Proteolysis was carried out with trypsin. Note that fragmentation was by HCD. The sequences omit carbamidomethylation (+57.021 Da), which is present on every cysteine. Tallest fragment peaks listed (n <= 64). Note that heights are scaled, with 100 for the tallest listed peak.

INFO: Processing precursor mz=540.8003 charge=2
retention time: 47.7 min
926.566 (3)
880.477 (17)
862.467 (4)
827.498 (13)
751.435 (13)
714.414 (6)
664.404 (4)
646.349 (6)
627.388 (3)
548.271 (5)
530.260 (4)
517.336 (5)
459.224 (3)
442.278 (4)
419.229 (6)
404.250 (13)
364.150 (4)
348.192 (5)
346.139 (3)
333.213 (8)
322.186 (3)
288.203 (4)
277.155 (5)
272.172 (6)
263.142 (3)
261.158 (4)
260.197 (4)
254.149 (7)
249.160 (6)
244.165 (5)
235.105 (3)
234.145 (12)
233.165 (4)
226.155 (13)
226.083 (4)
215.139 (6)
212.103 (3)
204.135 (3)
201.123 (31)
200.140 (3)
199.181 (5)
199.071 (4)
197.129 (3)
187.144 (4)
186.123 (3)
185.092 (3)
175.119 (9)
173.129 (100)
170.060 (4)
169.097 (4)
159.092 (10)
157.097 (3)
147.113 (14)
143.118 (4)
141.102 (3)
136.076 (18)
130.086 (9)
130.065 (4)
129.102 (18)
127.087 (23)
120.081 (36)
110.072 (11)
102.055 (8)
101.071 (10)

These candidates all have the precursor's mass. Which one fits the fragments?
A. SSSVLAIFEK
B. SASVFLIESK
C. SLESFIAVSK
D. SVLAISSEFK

C fits best. b and y ions matched in the spectrum: 1 for A, 2 for B, 9 for C and 1 for D.

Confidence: 99%
Explained peaks: 147.113 y1 | 234.145 y2 | 333.213 y3 | 404.250 y4 | 517.336 y5 | 664.404 y6 | 751.435 y7 | 880.477 y8 | 201.123 b2 | 129.102 y1-18 | 130.086 y1-17 | 862.467 y8-18 | 173.129 a2 | 233.165 int FI-28 | 235.105 int SF | 261.158 int FI | 346.139 int ESF-18 | 348.192 int SFI | 364.150 int ESF | 419.229 int SFIA | 102.055 E immonium | 120.081 F immonium